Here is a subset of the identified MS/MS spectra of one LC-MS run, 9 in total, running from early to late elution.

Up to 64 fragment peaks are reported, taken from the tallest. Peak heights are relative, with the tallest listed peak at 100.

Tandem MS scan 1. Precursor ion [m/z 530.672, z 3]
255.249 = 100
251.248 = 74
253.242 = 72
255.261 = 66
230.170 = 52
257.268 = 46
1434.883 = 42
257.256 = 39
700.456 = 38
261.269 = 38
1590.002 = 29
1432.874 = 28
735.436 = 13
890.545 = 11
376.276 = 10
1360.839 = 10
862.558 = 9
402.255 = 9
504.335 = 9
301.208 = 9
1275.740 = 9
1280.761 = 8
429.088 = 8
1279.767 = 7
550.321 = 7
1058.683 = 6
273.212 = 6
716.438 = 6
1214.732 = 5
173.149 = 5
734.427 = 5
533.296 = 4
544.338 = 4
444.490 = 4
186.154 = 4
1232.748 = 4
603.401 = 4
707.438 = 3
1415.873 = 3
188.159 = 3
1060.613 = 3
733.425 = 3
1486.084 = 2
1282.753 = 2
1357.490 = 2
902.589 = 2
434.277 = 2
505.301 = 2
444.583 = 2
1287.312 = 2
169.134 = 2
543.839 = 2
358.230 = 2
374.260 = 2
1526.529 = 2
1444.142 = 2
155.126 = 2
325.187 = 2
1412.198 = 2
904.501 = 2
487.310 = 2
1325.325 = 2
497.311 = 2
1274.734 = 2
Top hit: [TMT6plex]-ATMK[TMT6plex]PVQK[TMT6plex]
Probability: 0.90
Mods: a TMT 6/10/11-plex tag on the N-terminus, a TMT 6/10/11-plex tag on K4 and a TMT 6/10/11-plex tag on K8 | Chemical formula: C63[13C]12H131N14[15N]3O17S | Cleavages seen: 7 of 7 | From protein: Endoplasmic reticulum chaperone BIP (A0A3Q2EDD4) | Precursor neutral mass: 1588.994 Da
Fragment matches: 230.170 = cleaved tag, 700.456 = y4+, 1590.002 = p+, 890.545 = b4+, 376.276 = y1+, 862.558 = a4+, 402.255 = b2+, 504.335 = y2+, 301.208 = b1+, 273.212 = a1+, 1214.732 = b7+, 533.296 = b3+, 603.401 = y3+, 505.301 = a3+, 543.839 = b6++, 374.260 = a2+, 487.310 = y2-NH3+

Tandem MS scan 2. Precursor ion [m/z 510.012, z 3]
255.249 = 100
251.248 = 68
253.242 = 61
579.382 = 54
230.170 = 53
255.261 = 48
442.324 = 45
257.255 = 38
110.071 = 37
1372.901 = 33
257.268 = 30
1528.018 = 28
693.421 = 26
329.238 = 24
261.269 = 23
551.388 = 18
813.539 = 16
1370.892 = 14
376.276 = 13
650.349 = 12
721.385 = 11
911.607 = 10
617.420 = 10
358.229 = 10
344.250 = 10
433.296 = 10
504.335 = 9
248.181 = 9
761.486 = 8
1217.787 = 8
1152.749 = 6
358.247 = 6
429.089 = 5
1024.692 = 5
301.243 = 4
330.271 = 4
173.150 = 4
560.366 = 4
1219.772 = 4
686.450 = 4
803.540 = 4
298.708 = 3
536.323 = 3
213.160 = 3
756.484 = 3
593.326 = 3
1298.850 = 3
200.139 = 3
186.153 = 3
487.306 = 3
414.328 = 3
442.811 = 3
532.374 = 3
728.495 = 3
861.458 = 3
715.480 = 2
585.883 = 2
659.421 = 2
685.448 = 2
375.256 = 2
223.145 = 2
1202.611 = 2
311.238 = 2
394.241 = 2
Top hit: [TMT6plex]-QK[TMT6plex]PVLQK[TMT6plex]
Probability: 0.90
Mods: a TMT 6/10/11-plex tag on the N-terminus, a TMT 6/10/11-plex tag on K2 and a TMT 6/10/11-plex tag on K7 | Chemical formula: C62[13C]12H129N14[15N]3O16 | Cleavages seen: 5 of 6 | Precursor neutral mass: 1527.014 Da
Fragment matches: 230.170 = cleaved tag, 1528.018 = p+, 813.539 = y5+, 376.276 = y1+, 911.607 = b4+, 617.420 = y3+, 358.229 = b1+, 504.335 = y2+, 1152.749 = b6+, 358.247 = b2++, 1024.692 = b5+, 487.306 = y2-NH3+, 715.480 = b2+

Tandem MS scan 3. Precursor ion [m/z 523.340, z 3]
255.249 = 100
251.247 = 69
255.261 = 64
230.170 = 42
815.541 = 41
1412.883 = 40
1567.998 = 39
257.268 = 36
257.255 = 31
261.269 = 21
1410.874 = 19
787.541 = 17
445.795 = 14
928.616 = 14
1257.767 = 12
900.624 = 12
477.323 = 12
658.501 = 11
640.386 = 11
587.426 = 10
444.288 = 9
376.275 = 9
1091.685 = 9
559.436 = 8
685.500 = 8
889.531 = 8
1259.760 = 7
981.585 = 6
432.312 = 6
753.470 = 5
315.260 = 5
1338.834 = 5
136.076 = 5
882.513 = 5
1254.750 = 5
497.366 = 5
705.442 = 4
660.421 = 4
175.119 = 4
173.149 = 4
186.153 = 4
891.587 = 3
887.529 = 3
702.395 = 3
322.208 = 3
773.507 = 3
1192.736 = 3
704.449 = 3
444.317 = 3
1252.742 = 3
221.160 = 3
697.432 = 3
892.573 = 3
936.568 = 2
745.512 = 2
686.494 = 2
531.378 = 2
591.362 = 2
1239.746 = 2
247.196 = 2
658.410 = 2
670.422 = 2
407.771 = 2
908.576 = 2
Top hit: [TMT6plex]-K[TMT6plex]VELYTK[TMT6plex]
Probability: 0.99
Mods: a TMT 6/10/11-plex tag on the N-terminus, a TMT 6/10/11-plex tag on K1 and a TMT 6/10/11-plex tag on K7 | Chemical formula: C65[13C]12H129N12[15N]3O18 | Cleavages seen: 6 of 6 | Precursor neutral mass: 1566.998 Da
Fragment matches: 230.170 = cleaved tag, 815.541 = b3+, 1567.998 = p+, 787.541 = a3+, 928.616 = b4+, 900.624 = a4+, 477.323 = y2+, 658.501 = a2+, 640.386 = y3+, 587.426 = b1+, 376.275 = y1+, 1091.685 = b5+, 559.436 = a1+, 981.585 = y6+, 753.470 = y4+, 136.076 = Imm-Y, 882.513 = y5+, 1192.736 = b6+, 686.494 = b2+

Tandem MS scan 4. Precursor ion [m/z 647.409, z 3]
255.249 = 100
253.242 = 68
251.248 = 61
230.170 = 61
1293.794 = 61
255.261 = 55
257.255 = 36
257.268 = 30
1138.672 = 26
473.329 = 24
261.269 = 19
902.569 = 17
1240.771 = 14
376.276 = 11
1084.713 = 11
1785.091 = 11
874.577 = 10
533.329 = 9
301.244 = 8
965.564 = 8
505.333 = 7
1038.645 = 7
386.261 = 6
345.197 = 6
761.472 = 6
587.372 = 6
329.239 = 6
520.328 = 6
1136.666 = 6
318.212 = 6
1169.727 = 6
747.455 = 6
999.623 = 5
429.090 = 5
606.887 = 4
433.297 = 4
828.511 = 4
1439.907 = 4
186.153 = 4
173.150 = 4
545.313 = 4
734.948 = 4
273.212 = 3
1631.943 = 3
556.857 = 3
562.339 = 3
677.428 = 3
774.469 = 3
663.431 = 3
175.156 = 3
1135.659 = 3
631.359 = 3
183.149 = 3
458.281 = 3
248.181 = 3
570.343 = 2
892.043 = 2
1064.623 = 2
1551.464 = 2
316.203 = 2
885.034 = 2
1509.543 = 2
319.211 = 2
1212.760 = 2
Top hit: [TMT6plex]-DLSK[TMT6plex]PIGALNPK[TMT6plex]
Probability: 0.90
Mods: a TMT 6/10/11-plex tag on the N-terminus, a TMT 6/10/11-plex tag on K4 and a TMT 6/10/11-plex tag on K12 | Chemical formula: C80[13C]12H157N18[15N]3O23 | Cleavages seen: 11 of 11 | Precursor neutral mass: 1939.205 Da
Fragment matches: 230.170 = cleaved tag, 473.329 = y2+, 902.569 = b4+, 1240.771 = b8+, 376.276 = y1+, 874.577 = a4+, 1038.645 = y8+, 345.197 = b1+, 587.372 = y3+, 1169.727 = b7+, 999.623 = b5+, 828.511 = y6+, 545.313 = b3+, 556.857 = b6++, 677.428 = b9++, 774.469 = b11-NH3++, 458.281 = b2+, 570.343 = y3-NH3+
Likely interfering peptide: [TMT6plex]-VGFLQSGK[TMT6plex]/2 at m/z 647.40, with 386.261 = b2+, 433.297 = y2+, 520.328 = y3+, 533.329 = b3+, 761.472 = y5+, 965.564 = y7+

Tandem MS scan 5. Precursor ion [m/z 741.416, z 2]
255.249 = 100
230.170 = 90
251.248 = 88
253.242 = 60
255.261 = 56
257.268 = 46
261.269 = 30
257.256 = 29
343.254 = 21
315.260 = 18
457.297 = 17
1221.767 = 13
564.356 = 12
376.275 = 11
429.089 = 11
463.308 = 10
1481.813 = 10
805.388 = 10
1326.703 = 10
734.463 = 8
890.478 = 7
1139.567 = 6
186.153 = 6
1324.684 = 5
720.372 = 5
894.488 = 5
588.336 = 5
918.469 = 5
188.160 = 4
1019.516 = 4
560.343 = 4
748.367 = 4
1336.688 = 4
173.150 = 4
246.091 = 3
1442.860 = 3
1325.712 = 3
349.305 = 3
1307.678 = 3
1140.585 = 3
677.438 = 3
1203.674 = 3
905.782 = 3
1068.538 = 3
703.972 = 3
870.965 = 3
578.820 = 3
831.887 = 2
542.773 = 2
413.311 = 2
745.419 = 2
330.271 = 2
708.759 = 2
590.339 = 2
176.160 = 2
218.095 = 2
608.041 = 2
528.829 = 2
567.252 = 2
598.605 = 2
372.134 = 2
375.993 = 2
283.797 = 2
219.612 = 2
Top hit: [TMT6plex]-INMC[Carbamidomethyl]GLTSK[TMT6plex]
Probability: 0.99
Mods: a TMT 6/10/11-plex tag on the N-terminus, carbamidomethylation on C4 and a TMT 6/10/11-plex tag on K9 | Chemical formula: C57[13C]8H114N14[15N]2O18S2 | Cleavages seen: 8 of 8 | Precursor neutral mass: 1480.817 Da
Fragment matches: 230.170 = cleaved tag, 343.254 = b1+, 315.260 = a1+, 457.297 = b2+, 564.356 = y3+, 376.275 = y1+, 463.308 = y2+, 1481.813 = p+, 805.388 = b5+, 734.463 = y5+, 890.478 = a6+, 1139.567 = y8+, 720.372 = a4+, 894.488 = y6+, 588.336 = b3+, 918.469 = b6+, 1019.516 = b7+, 560.343 = a3+, 748.367 = b4+, 677.438 = y4+

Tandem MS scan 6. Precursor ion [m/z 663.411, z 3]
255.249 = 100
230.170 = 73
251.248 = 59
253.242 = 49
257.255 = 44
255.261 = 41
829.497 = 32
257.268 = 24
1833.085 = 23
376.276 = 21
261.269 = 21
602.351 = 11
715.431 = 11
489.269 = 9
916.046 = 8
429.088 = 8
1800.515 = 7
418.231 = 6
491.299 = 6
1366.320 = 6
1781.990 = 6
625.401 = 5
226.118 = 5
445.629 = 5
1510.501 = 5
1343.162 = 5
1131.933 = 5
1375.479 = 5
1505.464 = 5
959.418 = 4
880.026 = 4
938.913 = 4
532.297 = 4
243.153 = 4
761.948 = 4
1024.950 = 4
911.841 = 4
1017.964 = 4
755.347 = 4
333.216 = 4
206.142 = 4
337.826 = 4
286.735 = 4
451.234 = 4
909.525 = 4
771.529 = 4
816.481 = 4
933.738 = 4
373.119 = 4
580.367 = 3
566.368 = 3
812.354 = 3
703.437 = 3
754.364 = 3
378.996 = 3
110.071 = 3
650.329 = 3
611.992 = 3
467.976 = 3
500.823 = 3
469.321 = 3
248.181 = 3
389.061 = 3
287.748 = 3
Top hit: [TMT6plex]-MGALISK[TMT6plex]PQLDK[TMT6plex]
Probability: 0.90
Mods: a TMT 6/10/11-plex tag on the N-terminus, a TMT 6/10/11-plex tag on K7 and a TMT 6/10/11-plex tag on K12 | Chemical formula: C81[13C]12H161N18[15N]3O23S | Cleavages seen: 7 of 11 | From protein: Aldehyde dehydrogenase 9 family, member A1a, tandem duplicate 2 (A0A3Q2CWT6) | Precursor neutral mass: 1987.211 Da
Fragment matches: 230.170 = cleaved tag, 829.497 = y5+, 376.276 = y1+, 602.351 = b4+, 715.431 = b5+, 489.269 = b3+, 418.231 = b2+, 491.299 = y2+, 333.216 = a1+, 580.367 = b7++

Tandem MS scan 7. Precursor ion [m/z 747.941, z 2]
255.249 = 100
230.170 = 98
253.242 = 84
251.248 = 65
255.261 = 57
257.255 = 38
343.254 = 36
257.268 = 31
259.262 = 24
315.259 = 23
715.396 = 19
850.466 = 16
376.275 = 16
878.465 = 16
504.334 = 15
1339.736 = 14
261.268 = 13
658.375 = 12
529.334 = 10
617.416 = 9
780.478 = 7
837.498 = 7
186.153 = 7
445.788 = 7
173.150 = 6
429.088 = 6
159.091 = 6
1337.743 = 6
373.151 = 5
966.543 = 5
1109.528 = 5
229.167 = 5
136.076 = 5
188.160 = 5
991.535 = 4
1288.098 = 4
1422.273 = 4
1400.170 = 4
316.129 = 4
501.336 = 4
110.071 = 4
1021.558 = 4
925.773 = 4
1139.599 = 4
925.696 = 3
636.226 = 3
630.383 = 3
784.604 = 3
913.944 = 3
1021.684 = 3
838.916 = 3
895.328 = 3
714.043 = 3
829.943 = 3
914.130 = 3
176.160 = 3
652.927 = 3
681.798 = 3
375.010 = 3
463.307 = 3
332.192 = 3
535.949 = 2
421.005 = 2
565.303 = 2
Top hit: [TMT6plex]-LWEGYLQK[TMT6plex]
Probability: 0.99
Mods: a TMT 6/10/11-plex tag on the N-terminus and a TMT 6/10/11-plex tag on K8 | Chemical formula: C66[13C]8H113N13[15N]2O17 | Cleavages seen: 7 of 7 | From protein: Glutathione S-transferase rho (A0A3Q2E7J5) | Precursor neutral mass: 1493.867 Da
Fragment matches: 230.170 = cleaved tag, 343.254 = b1+, 315.259 = a1+, 715.396 = b4+, 850.466 = a5+, 376.275 = y1+, 878.465 = b5+, 504.334 = y2+, 658.375 = b3+, 529.334 = b2+, 617.416 = y3+, 780.478 = y4+, 837.498 = y5+, 159.091 = Imm-W, 373.151 = WEG internal, 966.543 = y6+, 136.076 = Imm-Y, 991.535 = b6+, 501.336 = a2+, 630.383 = a3+

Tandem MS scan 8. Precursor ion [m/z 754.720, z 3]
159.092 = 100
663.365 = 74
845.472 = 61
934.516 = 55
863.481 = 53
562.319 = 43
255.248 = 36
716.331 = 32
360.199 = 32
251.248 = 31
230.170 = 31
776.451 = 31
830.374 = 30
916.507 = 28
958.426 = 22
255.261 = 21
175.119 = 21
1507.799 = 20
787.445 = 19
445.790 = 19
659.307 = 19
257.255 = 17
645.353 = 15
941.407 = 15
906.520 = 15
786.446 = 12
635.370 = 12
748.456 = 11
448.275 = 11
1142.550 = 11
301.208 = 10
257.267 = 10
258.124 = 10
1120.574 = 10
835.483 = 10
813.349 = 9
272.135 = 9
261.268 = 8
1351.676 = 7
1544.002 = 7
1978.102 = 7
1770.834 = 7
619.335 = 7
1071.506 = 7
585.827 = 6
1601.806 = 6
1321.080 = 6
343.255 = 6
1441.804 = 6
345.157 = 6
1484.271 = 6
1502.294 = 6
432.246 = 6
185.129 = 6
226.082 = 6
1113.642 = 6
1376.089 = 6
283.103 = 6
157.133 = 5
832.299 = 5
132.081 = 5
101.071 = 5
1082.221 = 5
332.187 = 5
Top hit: [TMT6plex]-AFNTLSAWALQNGPSDANR
Probability: 0.99
Mods: a TMT 6/10/11-plex tag on the N-terminus | Chemical formula: C96[13C]4H153N28[15N]O31 | Cleavages seen: 15 of 18 | From protein: STEAP family member 4 (A0A3Q2FQP2) | Precursor neutral mass: 2261.138 Da
Fragment matches: 159.092 = Imm-W, 663.365 = b4+, 845.472 = b6-H2O+, 934.516 = b7+, 863.481 = b6+, 562.319 = b3+, 716.331 = y7+, 360.199 = y3+, 230.170 = cleaved tag, 776.451 = b5+, 830.374 = y8+, 916.507 = b7-H2O+, 958.426 = y9+, 175.119 = y1+, 659.307 = y6+, 645.353 = b4-H2O+, 941.407 = y9-NH3+, 906.520 = a7+, 635.370 = a4+, 748.456 = a5+, 448.275 = b2+, 1142.550 = y11+, 301.208 = b1+, 258.124 = AW internal, 835.483 = a6+, 813.349 = y8-NH3+, 272.135 = y2-NH3+, 1071.506 = y10+, 345.157 = SAW internal, 185.129 = AL internal, 157.133 = AL-CO internal, 101.071 = Imm-Q

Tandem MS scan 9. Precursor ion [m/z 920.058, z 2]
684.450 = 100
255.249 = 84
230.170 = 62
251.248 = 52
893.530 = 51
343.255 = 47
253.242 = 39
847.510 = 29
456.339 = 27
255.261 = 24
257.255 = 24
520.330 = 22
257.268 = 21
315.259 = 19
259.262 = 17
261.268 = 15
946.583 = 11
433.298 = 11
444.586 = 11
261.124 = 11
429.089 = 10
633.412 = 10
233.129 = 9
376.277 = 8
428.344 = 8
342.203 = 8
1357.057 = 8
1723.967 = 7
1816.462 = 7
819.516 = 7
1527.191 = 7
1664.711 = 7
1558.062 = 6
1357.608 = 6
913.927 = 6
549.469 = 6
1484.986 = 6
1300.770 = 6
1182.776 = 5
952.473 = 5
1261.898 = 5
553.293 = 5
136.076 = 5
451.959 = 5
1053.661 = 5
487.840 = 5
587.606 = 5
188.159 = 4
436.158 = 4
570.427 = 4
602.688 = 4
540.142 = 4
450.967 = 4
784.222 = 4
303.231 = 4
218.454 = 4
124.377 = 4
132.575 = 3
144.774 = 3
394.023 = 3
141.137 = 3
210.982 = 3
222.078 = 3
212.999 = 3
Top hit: [TMT6plex]-LILDYVPYISGK[TMT6plex]
Probability: 0.99
Mods: a TMT 6/10/11-plex tag on the N-terminus and a TMT 6/10/11-plex tag on K12 | Chemical formula: C83[13C]8H145N15[15N]2O22 | Cleavages seen: 9 of 11 | From protein: Ubiquinol-cytochrome c reductase, complex III subunit XI (A0A3Q2EGX1) | Precursor neutral mass: 1838.101 Da
Fragment matches: 684.450 = b4+, 230.170 = cleaved tag, 893.530 = y6+, 343.255 = b1+, 847.510 = b5+, 456.339 = b2+, 520.330 = y3+, 315.259 = a1+, 946.583 = b6+, 433.298 = y2+, 633.412 = y4+, 376.277 = y1+, 428.344 = a2+, 342.203 = ILD internal, 819.516 = a5+, 136.076 = Imm-Y

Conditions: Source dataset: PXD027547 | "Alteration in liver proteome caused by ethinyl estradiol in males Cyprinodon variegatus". The sample analysed here came from Cyprinodon variegatus. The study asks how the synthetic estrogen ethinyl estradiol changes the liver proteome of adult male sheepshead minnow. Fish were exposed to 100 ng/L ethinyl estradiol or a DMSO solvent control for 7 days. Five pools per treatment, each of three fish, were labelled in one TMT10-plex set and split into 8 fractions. Liver proteins extracted in urea/thiourea/CHAPS by sonication, acetone precipitated, trypsin digested, TMT10-plex labelled, pooled, high-pH reversed-phase fractionated into 8 fractions; nanoLC (EASY-nLC) ESI-MS/MS on LTQ Orbitrap Elite. The protein sample was treated with trypsin for digestion. Recorded on LTQ Orbitrap Elite.